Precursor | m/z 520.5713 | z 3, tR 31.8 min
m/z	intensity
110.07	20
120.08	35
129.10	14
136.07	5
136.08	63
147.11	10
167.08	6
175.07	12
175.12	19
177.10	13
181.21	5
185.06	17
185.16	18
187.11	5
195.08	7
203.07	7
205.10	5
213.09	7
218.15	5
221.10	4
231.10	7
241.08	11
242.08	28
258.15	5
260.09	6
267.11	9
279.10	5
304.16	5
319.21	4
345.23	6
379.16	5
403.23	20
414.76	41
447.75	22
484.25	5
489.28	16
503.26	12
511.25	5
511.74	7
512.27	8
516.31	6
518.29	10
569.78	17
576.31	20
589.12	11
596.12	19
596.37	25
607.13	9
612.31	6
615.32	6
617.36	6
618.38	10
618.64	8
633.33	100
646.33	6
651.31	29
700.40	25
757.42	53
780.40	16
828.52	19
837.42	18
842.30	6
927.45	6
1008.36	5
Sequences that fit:
* EEYDEHGPSIVER (very strong)
Mods: none | Precursor mass error: +1.3 ppm | Cleavages seen: 10 of 12 | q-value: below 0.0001 | Protein: Actin like protein ALP2a (ALP2A, A0A125YYA2) | Neutral mass: 1558.692 Da | Stretches of unproven order: P8-S9
Marked peaks: imm. Y at 136.08; y7 at 757.42; y11(2+) at 651.31; y6 at 700.40; y8(2+) at 447.75; imm. H at 110.07; y3 at 403.23; y1 at 175.12; y10(2+) at 569.78; y9-H2O(2+) at 503.26; b2-H2O at 241.08; y9(2+) at 512.27; a2 at 231.10; b7-H2O at 842.30; y4 at 516.31; y2 at 304.16

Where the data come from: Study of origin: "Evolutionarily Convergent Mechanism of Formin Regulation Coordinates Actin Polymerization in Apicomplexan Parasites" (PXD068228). Sample origin: Toxoplasma gondii ME49. Recorded for this sample: strain: ME49; extract: in-gel tryptic digest. Digestion of the proteins employed trypsin. Note that the instrument was Orbitrap Eclipse.